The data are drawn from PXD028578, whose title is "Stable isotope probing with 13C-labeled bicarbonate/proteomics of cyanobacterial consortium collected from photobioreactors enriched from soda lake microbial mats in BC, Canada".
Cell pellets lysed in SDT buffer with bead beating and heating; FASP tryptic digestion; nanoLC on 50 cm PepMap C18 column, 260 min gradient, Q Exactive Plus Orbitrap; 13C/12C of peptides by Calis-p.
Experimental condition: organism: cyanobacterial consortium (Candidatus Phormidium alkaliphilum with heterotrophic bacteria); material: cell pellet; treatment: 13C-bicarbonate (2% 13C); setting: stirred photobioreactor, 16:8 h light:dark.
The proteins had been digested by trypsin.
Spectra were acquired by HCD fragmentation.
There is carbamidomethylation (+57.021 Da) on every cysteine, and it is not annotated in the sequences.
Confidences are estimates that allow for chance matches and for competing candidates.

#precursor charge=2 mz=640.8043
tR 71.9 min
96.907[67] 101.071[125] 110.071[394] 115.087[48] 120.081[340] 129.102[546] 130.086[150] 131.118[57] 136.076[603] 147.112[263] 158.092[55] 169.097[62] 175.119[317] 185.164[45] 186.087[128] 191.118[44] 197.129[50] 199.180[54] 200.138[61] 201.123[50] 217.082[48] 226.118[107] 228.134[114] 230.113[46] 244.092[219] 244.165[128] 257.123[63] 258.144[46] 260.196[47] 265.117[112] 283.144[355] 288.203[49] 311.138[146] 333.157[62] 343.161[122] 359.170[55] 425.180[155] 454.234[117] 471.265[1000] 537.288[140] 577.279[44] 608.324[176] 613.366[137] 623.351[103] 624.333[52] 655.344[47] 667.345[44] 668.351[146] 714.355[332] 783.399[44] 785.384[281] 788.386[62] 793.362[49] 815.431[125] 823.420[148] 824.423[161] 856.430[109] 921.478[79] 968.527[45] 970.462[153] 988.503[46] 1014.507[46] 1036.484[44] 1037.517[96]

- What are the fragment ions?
  immonium Q at 101.071, immonium F at 120.081, immonium Y at 136.076, y1-NH3 at 158.092, y1 at 175.119, int. NA at 186.087, int. PQ at 226.118, int. GAD at 244.092, int. NAA at 257.123, a2 at 283.144, b2 at 311.138, int. FNA at 333.157, b3 at 425.180, y4-NH3 at 454.234, y4 at 471.265, y7 at 714.355, y8 at 785.384, y9 at 856.430, y10 at 970.462

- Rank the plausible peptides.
  YFNAAGADPQAR
Conf.: 0.99
Other possibilities: n/a

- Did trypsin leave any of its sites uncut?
  Count: 0.